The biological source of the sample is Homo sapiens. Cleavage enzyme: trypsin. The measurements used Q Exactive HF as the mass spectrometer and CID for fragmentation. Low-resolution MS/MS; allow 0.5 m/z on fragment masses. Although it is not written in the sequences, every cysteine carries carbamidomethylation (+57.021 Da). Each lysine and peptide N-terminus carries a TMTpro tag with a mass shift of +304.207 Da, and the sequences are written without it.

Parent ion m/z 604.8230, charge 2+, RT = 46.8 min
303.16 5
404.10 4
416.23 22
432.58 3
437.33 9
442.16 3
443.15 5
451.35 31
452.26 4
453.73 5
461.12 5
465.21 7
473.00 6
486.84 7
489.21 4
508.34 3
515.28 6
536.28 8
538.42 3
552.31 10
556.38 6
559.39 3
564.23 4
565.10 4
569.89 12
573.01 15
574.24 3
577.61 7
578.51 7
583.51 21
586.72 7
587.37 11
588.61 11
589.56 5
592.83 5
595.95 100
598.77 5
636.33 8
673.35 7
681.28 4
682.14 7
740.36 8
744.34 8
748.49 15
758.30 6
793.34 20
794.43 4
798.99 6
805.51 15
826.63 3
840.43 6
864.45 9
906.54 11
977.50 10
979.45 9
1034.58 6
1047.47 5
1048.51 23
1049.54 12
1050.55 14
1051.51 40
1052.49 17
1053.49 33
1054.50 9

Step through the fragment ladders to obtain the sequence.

The neutral mass of the precursor (m/z 604.8230, 2+) is 1207.631 Da.

Take water plus a proton (19.018) as the start and read the y series from the C-terminus:
y ion 416.23: +397.21 = an unassigned stretch
y ion 673.35: +257.12 = a gap that may be A + W, or C(+57.02) + P, or E + Q, or R + T (this step gives no order)
y ion 744.34: +70.99 = A
Difference between MH+ and the last y ion: 464.30 = C(+57.02) with the terminal +304.21

b ladder as read from the N-terminus, with a proton (1.007) as the base:
b1 465.21: +464.20 = C(+57.02) with the terminal +304.21
b2 536.28: +71.07 = A
b ion 793.34: +257.06 = a gap that may be A + W, or C(+57.02) + P, or E + Q, or R + T (this step gives no order)
b ion 864.45: +71.11 = A
b ion 977.50: +113.05 = L/I
b ion 1034.58: +57.08 = G
Remaining mass between the last b ion and MH+ - H2O: 156.05 = R

What the steps support is CA[gap 257.06]ALGR; they leave the rest open. L = Leu or Ile.

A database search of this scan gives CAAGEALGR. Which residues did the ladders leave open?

AGE accounts for the 257.06 gap (calc. 257.101).
Calculated mass 1207.630 Da; observed 1207.631 Da.

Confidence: secure
Ions assigned: 416.23 (y4), 437.33 (a1), 465.21 (b1), 508.34 (a2), 536.28 (b2), 595.95 (prec-H2O++), 636.33 (a4), 673.35 (y7), 744.34 (y8), 793.34 (b5), 794.43 (b5 M+1), 864.45 (b6), 977.50 (b7), 1034.58 (b8)